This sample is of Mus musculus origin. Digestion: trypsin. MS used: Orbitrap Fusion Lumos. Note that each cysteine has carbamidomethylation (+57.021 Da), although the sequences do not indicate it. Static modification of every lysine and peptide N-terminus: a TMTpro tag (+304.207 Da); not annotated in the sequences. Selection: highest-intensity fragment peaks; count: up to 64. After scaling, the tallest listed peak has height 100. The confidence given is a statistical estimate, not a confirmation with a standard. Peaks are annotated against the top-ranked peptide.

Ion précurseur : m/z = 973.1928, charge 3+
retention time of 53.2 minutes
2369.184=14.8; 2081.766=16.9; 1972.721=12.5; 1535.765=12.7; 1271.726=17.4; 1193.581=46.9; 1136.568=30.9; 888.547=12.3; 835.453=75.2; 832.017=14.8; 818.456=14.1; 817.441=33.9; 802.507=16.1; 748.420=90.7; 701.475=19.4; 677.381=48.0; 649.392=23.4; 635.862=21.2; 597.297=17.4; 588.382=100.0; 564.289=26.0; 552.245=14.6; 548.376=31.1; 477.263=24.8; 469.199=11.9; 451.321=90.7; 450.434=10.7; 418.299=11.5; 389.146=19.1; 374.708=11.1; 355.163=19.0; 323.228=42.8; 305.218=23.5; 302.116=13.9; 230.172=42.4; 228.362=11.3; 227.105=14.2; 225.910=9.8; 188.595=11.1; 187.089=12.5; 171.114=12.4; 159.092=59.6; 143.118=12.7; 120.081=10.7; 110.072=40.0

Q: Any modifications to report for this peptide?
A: No reportable modification.

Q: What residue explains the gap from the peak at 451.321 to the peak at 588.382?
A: Spacing 137.061 -> histidine (H), residue mass 137.059.

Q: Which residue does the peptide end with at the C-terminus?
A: The residue is lysine (K).

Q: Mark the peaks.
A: 451.321 y(1), 588.382 y(2), 701.475 y(3), 802.507 y(4), 635.862 y(8)(2+), 477.263 b(2), 564.289 b(3), 677.381 b(4), 748.420 b(5), 835.453 b(6), 1136.568 b(8), 1193.581 b(9), 817.441 b(6)-H2O, 143.118 int. GI-CO, 171.114 int. GI, 227.105 int. PE, 302.116 int. WD, 355.163 int. PEQ, 389.146 int. SWD, 110.072 immonium H, 159.092 immonium W, 305.218 whole tag

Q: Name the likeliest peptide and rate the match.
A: GDSLASWDGILDLPEQNTIHK (99%)